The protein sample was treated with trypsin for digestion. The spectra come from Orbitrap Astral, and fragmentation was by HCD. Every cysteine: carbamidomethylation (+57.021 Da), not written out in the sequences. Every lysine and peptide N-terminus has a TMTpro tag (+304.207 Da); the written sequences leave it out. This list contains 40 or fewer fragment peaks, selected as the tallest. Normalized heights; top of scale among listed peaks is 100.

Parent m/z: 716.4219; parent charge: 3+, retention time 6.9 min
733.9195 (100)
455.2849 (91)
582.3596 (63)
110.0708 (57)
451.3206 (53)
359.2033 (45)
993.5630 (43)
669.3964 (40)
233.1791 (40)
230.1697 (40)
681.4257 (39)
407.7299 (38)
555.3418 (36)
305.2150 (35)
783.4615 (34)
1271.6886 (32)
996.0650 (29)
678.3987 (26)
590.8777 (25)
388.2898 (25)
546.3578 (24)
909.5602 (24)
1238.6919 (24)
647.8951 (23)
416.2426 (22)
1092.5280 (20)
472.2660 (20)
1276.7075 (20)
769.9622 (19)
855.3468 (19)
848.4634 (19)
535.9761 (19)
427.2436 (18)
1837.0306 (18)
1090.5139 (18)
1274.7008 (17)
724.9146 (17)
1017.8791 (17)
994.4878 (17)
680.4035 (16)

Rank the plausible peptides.
KGDLSVEEVMK, 99%

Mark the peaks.
- intact tag, 305.2150
- y(1)+, 451.3206
- b(3)++, 455.2849
- b(5)++, 555.3418
- y(2)+, 582.3596
- b(7)++, 669.3964
- y(3)+, 681.4257
- b(8)-H2O++, 724.9146
- b(8)++, 733.9195
- b(3)+, 909.5602
- y(8)+, 1238.6919